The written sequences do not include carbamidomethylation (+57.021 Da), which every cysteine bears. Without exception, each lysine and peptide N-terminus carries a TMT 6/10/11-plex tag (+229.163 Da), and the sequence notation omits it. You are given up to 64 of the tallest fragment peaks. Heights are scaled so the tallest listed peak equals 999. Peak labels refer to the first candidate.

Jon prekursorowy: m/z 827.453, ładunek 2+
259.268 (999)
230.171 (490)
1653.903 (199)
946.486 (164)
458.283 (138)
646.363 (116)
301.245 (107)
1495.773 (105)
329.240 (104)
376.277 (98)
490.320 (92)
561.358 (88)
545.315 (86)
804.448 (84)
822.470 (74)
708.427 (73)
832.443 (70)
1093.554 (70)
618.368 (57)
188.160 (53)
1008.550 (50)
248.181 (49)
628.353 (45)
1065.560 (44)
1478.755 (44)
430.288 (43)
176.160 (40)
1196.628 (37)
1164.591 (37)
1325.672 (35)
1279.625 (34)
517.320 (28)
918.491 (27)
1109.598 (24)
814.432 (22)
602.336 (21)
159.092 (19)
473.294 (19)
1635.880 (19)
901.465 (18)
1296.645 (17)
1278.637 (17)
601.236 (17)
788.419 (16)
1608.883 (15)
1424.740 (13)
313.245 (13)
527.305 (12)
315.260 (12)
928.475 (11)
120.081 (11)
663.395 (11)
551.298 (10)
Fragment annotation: 376.28 = y1 | 490.32 = y2 | 561.36 = y3 | 708.43 = y4 | 822.47 = y5 | 1008.55 = y6 | 1109.60 = y7 | 1196.63 = y8 | 1325.67 = y9 | 329.24 = b1 | 458.28 = b2 | 545.32 = b3 | 646.36 = b4 | 832.44 = b5 | 946.49 = b6 | 1093.55 = b7 | 1164.59 = b8 | 1278.64 = b9 | 473.29 = y2-17 | 527.31 = b3-18 | 628.35 = b4-18 | 814.43 = b5-18 | 928.48 = b6-18 | 301.25 = a1 | 430.29 = a2 | 517.32 = a3 | 618.37 = a4 | 804.45 = a5 | 918.49 = a6 | 1065.56 = a7 | 1653.90 = parent | 120.08 = imm. F | 159.09 = imm. W | 230.17 = intact tag
Peptide call: VESTWNFANK (near certain, 99%)
Share of listed intensity explained: 63%
Protein match: Valine--tRNA ligase (valS, Q05873)
Residues: 569-578
Species: Bacillus subtilis
Order taken from the database: none

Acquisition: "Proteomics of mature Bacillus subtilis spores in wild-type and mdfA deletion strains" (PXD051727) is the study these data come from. Species of origin: Bacillus subtilis PY79. Peptides were generated by digestion with trypsin. Spectrometer: Orbitrap Fusion.